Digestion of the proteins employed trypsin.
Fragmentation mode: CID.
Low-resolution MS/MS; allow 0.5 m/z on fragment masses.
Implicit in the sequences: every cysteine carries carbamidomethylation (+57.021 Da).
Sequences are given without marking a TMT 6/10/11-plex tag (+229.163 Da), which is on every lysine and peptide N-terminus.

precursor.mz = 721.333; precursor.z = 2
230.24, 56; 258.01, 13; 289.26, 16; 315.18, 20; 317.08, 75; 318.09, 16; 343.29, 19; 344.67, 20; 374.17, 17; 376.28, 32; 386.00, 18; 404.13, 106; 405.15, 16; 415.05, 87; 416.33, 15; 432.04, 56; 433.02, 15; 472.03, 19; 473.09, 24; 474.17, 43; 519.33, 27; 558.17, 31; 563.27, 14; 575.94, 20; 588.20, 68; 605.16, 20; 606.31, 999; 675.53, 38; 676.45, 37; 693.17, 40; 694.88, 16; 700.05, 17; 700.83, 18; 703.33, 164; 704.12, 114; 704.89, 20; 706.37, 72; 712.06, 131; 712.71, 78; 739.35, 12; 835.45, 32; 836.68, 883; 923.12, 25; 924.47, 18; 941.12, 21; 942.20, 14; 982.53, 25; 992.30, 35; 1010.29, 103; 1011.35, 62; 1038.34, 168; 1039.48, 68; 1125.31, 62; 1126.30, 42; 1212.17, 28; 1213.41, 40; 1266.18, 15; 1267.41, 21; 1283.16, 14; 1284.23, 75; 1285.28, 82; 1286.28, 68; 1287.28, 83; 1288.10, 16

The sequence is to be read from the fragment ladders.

Neutral precursor mass: 1440.651 Da, from m/z 721.333 at charge 2+.

y series read C-terminus first; origin at water plus a proton (19.018):
y? 432.04: +413.02 = a stretch of undetermined residues
y? 519.33: +87.29 = S
y? 606.31: +86.98 = S
y? 941.12: +334.81 = a stretch of undetermined residues
y? 1038.34: +97.22 = P
y? 1125.31: +86.97 = S
MH+ exceeds the last y ion by 316.35, corresponding to S with the terminal +229.16

b ladder as read from the N-terminus, with a proton (1.007) as the base:
b2 404.13: +403.12 = a mass that would fit S + S, after taking off the terminal +229.16
b4 558.17: +154.04 = perhaps G + P (order unknown)
b6 836.68: +278.51 = perhaps D + Y, or F + M, or M + M(+15.99) (order unknown)
b8 1010.29: +173.61 = a mass that would fit S + S
b10 1267.41: +257.12 = perhaps A + W, or C(+57.02) + P, or E + Q, or R + T (order unknown)
The last b ion falls 156.24 short of MH+ minus water, which corresponds to R

Across the two ladders, b 558.17 to the complement of y 941.12: 56.62 = G

Putting the steps together: SSPG<278.51>SS<257.12>R. This is not a full sequence.

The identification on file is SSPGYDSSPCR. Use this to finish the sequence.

YD accounts for the 278.51 gap (calc. 278.090).
PC[Carbamidomethyl] accounts for the 257.12 gap (calc. 257.083).
Calculated mass 1440.651 Da; observed 1440.651 Da.

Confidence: 0.99
Annotation:
  606.31 y5
  836.68 b6
  1038.34 y9
  703.33 b5-H2O
  712.06 prec-H2O^2
  404.13 b2
  1010.29 b8
  415.05 y3-NH3
  1039.48 y9+i
  588.20 y5-H2O
  1125.31 y10
  1011.35 b8+i
  432.04 y3
  1126.30 y10+i
  992.30 b8-H2O
  376.28 a2
  558.17 b4
  519.33 y4
  473.09 a3
  941.12 y8
  1267.41 b10
  405.15 b2+i
  433.02 y3+i
  942.20 y8+i